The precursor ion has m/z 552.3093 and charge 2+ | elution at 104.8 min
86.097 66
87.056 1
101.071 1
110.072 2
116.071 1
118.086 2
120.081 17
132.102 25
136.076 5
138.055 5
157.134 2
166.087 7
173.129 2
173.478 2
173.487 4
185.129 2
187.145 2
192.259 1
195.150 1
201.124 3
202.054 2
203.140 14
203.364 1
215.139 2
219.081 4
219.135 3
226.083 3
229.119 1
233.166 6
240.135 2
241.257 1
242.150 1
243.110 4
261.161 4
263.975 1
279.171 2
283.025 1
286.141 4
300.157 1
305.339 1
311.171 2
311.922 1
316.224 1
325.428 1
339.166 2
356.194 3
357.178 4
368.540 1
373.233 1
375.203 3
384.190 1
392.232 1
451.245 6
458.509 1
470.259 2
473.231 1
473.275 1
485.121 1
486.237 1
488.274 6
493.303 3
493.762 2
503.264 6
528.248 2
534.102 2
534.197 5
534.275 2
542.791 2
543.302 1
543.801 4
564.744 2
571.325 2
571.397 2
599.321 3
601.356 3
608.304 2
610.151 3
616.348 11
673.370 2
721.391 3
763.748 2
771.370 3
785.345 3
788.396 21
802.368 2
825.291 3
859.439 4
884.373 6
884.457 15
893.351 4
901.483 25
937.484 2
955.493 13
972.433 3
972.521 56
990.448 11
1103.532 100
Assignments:
132.102  y1 +L
203.140  y2 +A
316.224  y3 +L
488.274  y5 +GD
601.356  y6 +L
261.161  b2 +FL
375.203  b3 +N
503.264  b4 +Q
616.348  b5 +L
673.370  b6 +G
788.396  b7 +D
901.483  b8 +L
972.521  b9 +A
185.129  y2-H2O
470.259  y5-H2O
486.237  b4-NH3
599.321  b5-NH3
771.370  b7-NH3
884.457  b8-NH3
955.493  b9-NH3
233.166  a2
543.302  prec-H2O^2
543.801  prec-NH3^2
201.124  int DL-CO
229.119  int DL
242.150  int QL
243.110  int NQ
286.141  int LGD
300.157  int DLA
356.194  int LNQ
357.178  int GDLA
86.097  imm(L/I)
87.056  imm(N)
101.071  imm(Q)
120.081  imm(F)
Sequence: FLNQLGDLAL
Reliability: near certain, 99%
Elemental formula: C51H82N12O15
Calculated monoisotopic mass: 1102.6023 Da
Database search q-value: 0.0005
Protein: RNA cytidine acetyltransferase (NAT10, Q9H0A0)
Protein's organism: Homo sapiens
Precursor neutral mass: 1102.604 Da
Residues the ladder does not order: F1-L2

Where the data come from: Species: Homo sapiens. Conditions of this sample: run type: fraction series; strain: SK-N-MC expressing HLA-A*02:01; material: cells; health: Ewing sarcoma; treatment: untreated; extract: HLA class I peptides (bb7.2 immunoprecipitation); fraction: 7. Sample preparation did not include digestion with a protease. Instrument = Orbitrap Fusion.